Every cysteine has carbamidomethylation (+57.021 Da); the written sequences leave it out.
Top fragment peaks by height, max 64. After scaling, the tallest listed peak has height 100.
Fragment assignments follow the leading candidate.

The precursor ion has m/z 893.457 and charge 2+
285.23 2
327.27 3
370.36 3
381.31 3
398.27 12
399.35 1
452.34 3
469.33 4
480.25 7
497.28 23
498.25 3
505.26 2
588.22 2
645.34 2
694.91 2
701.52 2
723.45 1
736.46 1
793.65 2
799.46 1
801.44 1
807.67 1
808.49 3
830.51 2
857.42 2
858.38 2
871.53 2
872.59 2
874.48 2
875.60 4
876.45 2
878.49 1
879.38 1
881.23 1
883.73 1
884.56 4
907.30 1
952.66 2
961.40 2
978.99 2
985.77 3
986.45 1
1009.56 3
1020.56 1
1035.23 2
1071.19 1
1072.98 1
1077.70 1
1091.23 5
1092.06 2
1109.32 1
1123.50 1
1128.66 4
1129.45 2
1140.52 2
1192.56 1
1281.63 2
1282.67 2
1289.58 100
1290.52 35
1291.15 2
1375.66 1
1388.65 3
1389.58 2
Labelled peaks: y5 505.26, y12 1289.58, y12²⁺ 645.34, y13 1388.65, y15²⁺ 808.49, b3 285.23, b4 398.27, b5 497.28, b12 1281.63, b4-NH3 381.31, b5-NH3 480.25, a4 370.36, a5 469.33, a11 1140.52, precursor-H2O²⁺ 884.56, b4 iso1 399.35, b5 iso1 498.25, b12 iso1 1282.67, y12 iso1 1290.52, y13 iso1 1389.58
Likeliest peptide: AVNLVPGDICEISVGDK
Match confidence: 99%
PTMs: only the fixed ones
Elemental formula: C76H128N20O27S
Share of listed intensity explained: 72%
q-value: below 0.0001
Measured neutral mass: 1784.899 Da
Residues whose order the peaks leave open: A1-V2, P6-I12, S13-K17

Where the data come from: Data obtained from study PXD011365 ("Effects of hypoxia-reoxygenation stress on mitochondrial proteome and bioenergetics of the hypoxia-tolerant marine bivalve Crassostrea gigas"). The sample was obtained from Magallana gigas. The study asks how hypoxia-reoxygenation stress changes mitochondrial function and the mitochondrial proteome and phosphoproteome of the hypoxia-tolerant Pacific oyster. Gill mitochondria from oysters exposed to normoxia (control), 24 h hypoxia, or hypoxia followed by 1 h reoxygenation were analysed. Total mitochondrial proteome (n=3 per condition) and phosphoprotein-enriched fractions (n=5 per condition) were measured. The sample: material: gill mitochondria; extract: phosphoprotein-enriched mitochondrial proteins. Enzyme used for proteolysis: trypsin. Fragment tolerance: 0.5 m/z.